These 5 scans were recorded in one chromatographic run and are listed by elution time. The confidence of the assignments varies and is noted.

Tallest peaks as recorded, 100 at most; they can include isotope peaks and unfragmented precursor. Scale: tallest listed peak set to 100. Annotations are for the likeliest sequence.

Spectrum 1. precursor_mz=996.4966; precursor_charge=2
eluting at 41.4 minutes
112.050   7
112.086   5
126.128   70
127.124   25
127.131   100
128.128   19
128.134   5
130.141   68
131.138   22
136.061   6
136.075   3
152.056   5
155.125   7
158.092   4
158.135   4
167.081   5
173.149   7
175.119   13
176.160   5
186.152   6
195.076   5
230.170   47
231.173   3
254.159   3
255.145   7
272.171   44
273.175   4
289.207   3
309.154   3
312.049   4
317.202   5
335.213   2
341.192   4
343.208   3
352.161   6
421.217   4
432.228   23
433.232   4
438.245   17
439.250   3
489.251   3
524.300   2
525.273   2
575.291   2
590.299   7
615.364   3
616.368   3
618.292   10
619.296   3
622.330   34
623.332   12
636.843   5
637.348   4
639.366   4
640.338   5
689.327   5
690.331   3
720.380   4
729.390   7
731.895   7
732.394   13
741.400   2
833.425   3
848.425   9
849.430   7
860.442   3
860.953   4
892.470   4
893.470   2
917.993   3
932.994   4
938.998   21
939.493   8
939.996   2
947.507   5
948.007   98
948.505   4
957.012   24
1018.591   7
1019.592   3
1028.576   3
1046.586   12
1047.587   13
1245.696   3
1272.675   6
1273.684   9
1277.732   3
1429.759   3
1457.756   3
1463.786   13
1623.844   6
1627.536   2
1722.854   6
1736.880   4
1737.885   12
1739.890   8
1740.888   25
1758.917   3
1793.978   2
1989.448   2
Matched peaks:
175.12 y1 +R
272.17 y2 +P
317.20 b1 +(tmt)-S
432.23 b2 +D
489.25 b3 +G
618.29 b4 +E
689.33 b5 +A
1046.59 b6 +K(tmt)
1272.68 b8 +PE
636.84 b8 2+
158.09 y1-NH3
254.16 y2-H2O
255.15 y2-NH3
341.19 y3-H3PO4
438.25 y4-H3PO4
525.27 y5-H3PO4
622.33 y6-H3PO4
848.43 y8-H3PO4
731.90 y12-H3PO4 2+
1028.58 b6-H2O
720.38 b10-NH3 2+
860.44 b13-H3PO4 2+
289.21 a1
590.30 a4
1018.59 a6
947.51 precursor-H3PO4 2+
615.36 GEAK(tmt) internal
112.09 R-NH3 immonium
230.17 intact tag
126.13 reporter
127.12 reporter
127.13 reporter
128.13 reporter
128.13 reporter
130.14 reporter
131.14 reporter
231.17 intact tag isotope
273.18 y2 isotope
433.23 b2 isotope
439.25 y4-H3PO4 isotope
619.30 b4 isotope
623.33 y6-H3PO4 isotope
637.35 b8 2+ isotope
690.33 b5 isotope
849.43 y8-H3PO4 isotope
1019.59 a6 isotope
1047.59 b6 isotope
1273.68 b8 isotope
Leading candidate: (tmt)-SDGEAK(tmt)PEPSPS(ph)PR (confident)
Elemental formula: C76[13C]8H137N20[15N]2O31P
Cleavages seen: 9 of 13

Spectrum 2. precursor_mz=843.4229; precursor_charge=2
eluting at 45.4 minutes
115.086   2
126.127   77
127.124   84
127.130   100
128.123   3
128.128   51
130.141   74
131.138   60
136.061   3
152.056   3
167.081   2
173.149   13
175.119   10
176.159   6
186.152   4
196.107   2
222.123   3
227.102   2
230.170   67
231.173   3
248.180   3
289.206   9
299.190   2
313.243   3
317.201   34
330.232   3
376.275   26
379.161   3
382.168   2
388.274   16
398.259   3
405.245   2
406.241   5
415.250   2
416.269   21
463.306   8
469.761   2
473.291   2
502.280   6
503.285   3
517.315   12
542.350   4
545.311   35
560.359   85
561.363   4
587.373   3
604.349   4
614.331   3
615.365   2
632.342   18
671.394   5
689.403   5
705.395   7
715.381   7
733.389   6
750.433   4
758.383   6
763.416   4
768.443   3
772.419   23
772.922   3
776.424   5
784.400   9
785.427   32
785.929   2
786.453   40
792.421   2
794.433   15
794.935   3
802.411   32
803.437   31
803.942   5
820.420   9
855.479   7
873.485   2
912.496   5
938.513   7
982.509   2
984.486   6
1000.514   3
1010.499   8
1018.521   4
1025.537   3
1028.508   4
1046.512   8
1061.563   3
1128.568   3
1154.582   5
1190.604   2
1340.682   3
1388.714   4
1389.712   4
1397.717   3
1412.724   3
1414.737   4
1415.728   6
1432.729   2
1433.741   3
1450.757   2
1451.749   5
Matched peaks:
376.28 y1 +K(tmt)
463.31 y2 +S
560.36 y3 +P
689.40 y4 +E
786.45 y5 +P
317.20 b1 +(tmt)-S
416.27 b2 +V
545.31 b3 +E
632.34 b4 +S
733.39 b5 +T
542.35 y3-H2O
671.39 y4-H2O
768.44 y5-H2O
855.48 y6-H3PO4
398.26 b2-H2O
614.33 b4-H2O
715.38 b5-H2O
802.41 b6-H3PO4
1028.51 b8-H3PO4
289.21 a1
388.27 a2
517.32 a3
604.35 a4
705.40 a5
794.43 precursor-H3PO4 2+
227.10 PE internal
230.17 intact tag
126.13 reporter
127.12 reporter
127.13 reporter
128.12 reporter
128.13 reporter
130.14 reporter
131.14 reporter
231.17 intact tag isotope
561.36 y3 isotope
794.94 precursor-H3PO4 2+ isotope
Leading candidate: (tmt)-SVESTS(ph)PEPSK(tmt) (probable)
Elemental formula: C63[13C]8H119N14[15N]2O28P
Cleavages seen: 10 of 10

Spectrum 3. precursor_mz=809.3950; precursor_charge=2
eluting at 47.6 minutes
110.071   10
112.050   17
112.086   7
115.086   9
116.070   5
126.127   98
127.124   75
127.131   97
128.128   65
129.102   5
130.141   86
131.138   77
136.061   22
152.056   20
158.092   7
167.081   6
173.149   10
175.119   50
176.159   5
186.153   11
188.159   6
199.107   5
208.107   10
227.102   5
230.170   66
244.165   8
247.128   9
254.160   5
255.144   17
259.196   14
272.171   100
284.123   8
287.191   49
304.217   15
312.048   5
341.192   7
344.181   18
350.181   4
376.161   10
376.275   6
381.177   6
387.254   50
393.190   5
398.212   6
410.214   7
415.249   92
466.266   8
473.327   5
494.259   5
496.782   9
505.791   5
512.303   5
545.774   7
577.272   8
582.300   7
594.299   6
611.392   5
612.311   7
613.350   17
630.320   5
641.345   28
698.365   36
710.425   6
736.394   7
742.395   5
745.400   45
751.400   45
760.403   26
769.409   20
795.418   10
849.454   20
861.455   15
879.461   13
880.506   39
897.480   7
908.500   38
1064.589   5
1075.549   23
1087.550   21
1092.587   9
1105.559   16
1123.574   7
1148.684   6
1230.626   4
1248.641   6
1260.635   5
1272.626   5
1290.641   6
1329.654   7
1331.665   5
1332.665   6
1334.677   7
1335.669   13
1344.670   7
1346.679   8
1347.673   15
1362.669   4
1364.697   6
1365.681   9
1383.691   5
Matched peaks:
175.12 y1 +R
272.17 y2 +P
287.19 b1 +(tmt)-G
415.25 b2 +Q
512.30 b3 +P
641.35 b4 +E
698.37 b5 +G
795.42 b6 +P
908.50 b7 +L
1092.59 b9 +PS
158.09 y1-NH3
254.16 y2-H2O
255.14 y2-NH3
341.19 y3-H3PO4
612.31 y6-H3PO4
879.46 y9-H3PO4
1105.56 y11-H3PO4
1248.64 b11-H3PO4
259.20 a1
387.25 a2
613.35 a4
880.51 a7
1064.59 a9
760.40 precursor-H3PO4 2+
199.11 PE-CO internal
227.10 PE internal
284.12 PEG internal
381.18 PEGP internal
494.26 PEGPL internal
112.09 R-NH3 immonium
230.17 intact tag
126.13 reporter
127.12 reporter
127.13 reporter
128.13 reporter
130.14 reporter
131.14 reporter
Leading candidate: (tmt)-GQPEGPLPSSS(ph)PR (probable)
Elemental formula: C63[13C]4H110N18[15N]O25P
Cleavages seen: 10 of 12

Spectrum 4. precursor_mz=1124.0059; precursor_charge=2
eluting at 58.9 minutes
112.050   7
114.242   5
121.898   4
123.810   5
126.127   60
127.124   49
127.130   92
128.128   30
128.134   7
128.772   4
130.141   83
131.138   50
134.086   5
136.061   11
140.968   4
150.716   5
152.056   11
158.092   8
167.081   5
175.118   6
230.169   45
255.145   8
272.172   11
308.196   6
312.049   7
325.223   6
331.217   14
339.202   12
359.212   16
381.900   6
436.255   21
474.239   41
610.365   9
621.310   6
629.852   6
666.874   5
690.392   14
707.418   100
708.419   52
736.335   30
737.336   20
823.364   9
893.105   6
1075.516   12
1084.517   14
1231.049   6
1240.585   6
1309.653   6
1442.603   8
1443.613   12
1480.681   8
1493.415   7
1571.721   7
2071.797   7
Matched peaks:
175.12 y1 +R
272.17 y2 +P
610.37 y5 +PLQ
707.42 y6 +P
359.21 b1 +(tmt)-E
474.24 b2 +D
621.31 b3 +F
736.34 b4 +D
823.36 b5 +S
158.09 y1-NH3
255.15 y2-NH3
690.39 y6-NH3
1442.60 b12-H3PO4
331.22 a1
308.20 PPL internal
339.20 PLQ internal
436.26 PPLQ internal
230.17 intact tag
126.13 reporter
127.12 reporter
127.13 reporter
128.13 reporter
128.13 reporter
130.14 reporter
131.14 reporter
708.42 y6 isotope
737.34 b4 isotope
1443.61 b12-H3PO4 isotope
Leading candidate: (tmt)-EDFDSTSSSSST(ph)PPLQPR (unlikely) / (tmt)-EDFDSTS(ph)SSSSTPPLQPR (unlikely) / (tmt)-EDFDSTSSSSS(ph)TPPLQPR (unlikely) / (tmt)-EDFDST(ph)SSSSSTPPLQPR (unlikely)
Too few site-determining ions to place the modification firmly.

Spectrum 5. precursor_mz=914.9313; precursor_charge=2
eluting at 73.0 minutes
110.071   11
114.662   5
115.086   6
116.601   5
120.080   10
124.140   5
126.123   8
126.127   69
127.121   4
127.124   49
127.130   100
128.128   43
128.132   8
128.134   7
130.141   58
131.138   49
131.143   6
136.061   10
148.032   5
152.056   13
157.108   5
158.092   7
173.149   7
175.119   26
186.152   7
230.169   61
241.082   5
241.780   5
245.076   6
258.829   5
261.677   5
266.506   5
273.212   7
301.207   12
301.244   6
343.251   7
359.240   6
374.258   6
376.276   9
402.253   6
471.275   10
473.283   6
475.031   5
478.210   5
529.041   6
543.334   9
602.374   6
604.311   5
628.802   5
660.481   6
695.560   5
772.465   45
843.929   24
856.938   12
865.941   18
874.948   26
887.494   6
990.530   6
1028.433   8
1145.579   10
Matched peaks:
175.12 y1 +R
359.24 y3 +IA
473.28 y4 +N
772.47 y7 +SVL
887.49 y8 +D
1145.58 y10 +EE
301.21 b1 +(tmt)-A
402.25 b2 +T
157.11 y1-H2O
158.09 y1-NH3
471.28 b3-H3PO4
273.21 a1
374.26 a2
865.94 precursor-H3PO4 2+
230.17 intact tag
126.12 reporter
126.13 reporter
127.12 reporter
127.12 reporter
127.13 reporter
128.13 reporter
128.13 reporter
128.13 reporter
130.14 reporter
131.14 reporter
131.14 reporter
Leading candidate: (tmt)-ATS(ph)DEEDSVLNIAR (confident)
Elemental formula: C69[13C]4H123N19[15N]O32P
Cleavages seen: 8 of 13

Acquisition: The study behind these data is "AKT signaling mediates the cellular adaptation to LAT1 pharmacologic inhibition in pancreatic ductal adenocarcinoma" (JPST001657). Material from Homo sapiens was analysed. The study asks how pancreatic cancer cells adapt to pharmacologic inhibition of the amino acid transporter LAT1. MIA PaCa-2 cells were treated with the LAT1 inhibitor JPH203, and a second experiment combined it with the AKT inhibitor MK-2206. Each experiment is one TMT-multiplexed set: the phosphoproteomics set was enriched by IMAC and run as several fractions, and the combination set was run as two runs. Cell lysates digested, labelled with tandem mass tags, phosphopeptides enriched by immobilized metal affinity chromatography (stepwise elution fractions); LC-MS/MS on a Q Exactive with MS2-based TMT quantitation. Enzyme: trypsin. Measured on Q Exactive.